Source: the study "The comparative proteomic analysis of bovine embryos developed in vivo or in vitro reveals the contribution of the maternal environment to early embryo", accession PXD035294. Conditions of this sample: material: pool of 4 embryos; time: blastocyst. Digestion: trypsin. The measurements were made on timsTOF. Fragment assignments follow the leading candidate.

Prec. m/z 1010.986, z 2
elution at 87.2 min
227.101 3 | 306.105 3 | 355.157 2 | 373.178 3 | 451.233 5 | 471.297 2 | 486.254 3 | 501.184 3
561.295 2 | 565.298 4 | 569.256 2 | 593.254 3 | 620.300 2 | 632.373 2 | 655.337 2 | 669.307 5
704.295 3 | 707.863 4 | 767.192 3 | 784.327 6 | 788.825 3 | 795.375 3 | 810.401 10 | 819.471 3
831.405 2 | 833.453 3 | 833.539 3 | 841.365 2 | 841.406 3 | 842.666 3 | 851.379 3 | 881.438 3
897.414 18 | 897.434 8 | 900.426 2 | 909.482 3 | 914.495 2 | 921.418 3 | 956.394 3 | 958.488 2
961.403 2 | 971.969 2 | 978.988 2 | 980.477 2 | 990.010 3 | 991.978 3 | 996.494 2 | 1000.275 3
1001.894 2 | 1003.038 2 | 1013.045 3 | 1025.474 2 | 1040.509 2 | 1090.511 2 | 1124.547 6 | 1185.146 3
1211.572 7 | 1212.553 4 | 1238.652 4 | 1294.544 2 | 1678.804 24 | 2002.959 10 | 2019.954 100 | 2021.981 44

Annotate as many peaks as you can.
y3 451.233, y5 669.307, y6 784.327, y7 897.414, y8 996.494, y10 1211.572, y14 1678.804, b5 569.256, b7 810.401, b8 897.434, b9 1025.474, b10 1124.547, y14-NH3++ 831.405, precursor-CH4SO++ 978.988

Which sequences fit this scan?
NLDPEQLSQVLDAM(ox)FER
Certainty: 0.99

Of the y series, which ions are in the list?
y3, y5, y6, y7, y8, y10 and y14.

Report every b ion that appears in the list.
b5, b7, b8, b9 and b10.

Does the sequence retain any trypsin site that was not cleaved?
No, none.

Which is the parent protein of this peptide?
cAMP-dependent protein kinase type II-alpha regulatory subunit (PRKAR2A, P00515), residues 139 to 155.